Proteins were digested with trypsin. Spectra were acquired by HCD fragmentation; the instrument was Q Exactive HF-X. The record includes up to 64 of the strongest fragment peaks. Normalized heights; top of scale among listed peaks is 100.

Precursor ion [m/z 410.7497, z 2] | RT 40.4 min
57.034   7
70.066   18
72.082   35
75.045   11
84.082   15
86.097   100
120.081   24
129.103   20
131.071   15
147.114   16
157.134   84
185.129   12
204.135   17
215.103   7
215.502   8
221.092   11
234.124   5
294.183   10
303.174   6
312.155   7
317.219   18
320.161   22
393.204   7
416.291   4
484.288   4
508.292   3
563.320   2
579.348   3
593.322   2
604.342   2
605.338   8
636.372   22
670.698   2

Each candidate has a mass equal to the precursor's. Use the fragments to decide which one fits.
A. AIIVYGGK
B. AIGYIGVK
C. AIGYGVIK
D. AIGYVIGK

Answer: D, AIGYVIGK. The number of matched b and y ions is 4 for A, 5 for B, 5 for C and 7 for D.

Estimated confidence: 0.99
Marked peaks: 86.10 imm L/I | 157.13 a2 | 72.08 imm V | 636.37 y6 | 320.16 internal-GYV | 129.10 y1-H2O | 317.22 y3 | 204.14 y2 | 147.11 y1 | 84.08 imm K-NH3 | 185.13 b2 | 221.09 internal-GY | 416.29 y4 | 579.35 y5